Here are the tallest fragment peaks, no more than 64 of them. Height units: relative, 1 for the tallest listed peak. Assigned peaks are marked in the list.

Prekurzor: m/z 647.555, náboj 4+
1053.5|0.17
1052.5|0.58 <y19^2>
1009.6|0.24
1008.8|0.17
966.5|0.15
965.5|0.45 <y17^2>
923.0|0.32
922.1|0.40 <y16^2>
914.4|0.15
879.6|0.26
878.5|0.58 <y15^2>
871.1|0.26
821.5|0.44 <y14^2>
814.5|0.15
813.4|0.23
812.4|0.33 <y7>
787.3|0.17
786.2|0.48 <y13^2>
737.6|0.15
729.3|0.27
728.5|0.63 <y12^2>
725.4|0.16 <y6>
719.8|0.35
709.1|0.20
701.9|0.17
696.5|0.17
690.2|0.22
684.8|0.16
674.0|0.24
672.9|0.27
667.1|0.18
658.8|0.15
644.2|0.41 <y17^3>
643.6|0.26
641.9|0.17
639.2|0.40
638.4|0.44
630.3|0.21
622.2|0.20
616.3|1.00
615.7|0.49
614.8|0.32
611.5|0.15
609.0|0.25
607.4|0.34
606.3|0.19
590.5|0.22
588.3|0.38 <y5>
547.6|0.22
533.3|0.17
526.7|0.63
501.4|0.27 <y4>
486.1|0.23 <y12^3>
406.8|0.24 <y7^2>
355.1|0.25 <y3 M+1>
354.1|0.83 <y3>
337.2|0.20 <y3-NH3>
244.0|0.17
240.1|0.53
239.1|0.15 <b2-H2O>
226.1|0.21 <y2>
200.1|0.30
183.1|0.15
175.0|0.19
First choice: QQNLSSSSNADQR[+10.0083]PHDSHSFQAK[+8.0142]
Posterior probability: 99%
Close rivals: none
Modified residues: a heavy SILAC label on R13 and a heavy SILAC label on K23
Elemental formula: C92[13C]12H161N31[15N]6O40
Monoisotopic mass: 2586.1926 Da
Explained intensity: 38%
Species: Homo sapiens
Order not shown by the fragments: Q1-L4, Q12-D16, A22-K23

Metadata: The sample under study is from Homo sapiens. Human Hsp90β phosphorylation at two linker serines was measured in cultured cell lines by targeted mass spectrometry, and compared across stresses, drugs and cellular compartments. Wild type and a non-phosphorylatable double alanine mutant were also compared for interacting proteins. Spectrometer: Orbitrap Fusion. Fragments were measured at unit resolution, so match them within 0.5 m/z.